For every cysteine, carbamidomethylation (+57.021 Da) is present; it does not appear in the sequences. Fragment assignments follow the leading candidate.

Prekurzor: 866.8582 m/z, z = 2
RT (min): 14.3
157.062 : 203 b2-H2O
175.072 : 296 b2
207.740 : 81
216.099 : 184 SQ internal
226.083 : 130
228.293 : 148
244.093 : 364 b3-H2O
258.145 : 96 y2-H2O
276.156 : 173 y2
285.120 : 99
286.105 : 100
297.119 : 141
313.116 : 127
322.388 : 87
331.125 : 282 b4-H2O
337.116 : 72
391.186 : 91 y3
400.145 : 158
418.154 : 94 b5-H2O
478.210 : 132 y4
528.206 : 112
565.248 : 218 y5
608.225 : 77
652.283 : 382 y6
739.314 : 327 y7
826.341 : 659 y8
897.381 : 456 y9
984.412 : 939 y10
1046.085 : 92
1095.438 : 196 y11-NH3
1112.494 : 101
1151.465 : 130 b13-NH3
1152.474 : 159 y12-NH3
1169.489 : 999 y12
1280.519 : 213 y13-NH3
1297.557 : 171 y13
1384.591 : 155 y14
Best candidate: SSSSSQGQSASSSSSDEK
Match confidence: 0.99
Mods: none
Formula: C63H105N21O36
Calculated monoisotopic mass: 1731.7031 Da
Precursor error: -0.7 ppm
Cleavages seen: 13 of 17
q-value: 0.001
Order taken from the database: G7-Q8, E17-K18

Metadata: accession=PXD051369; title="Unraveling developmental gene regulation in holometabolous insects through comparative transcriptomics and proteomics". The sample originates from Bombyx mori. Experimental condition: material: whole animal; time: pupa, day 3 post-pupation; stage: pupa. Cleaved with trypsin. Acquisition details: instrument Orbitrap Exploris 480, fragmentation HCD.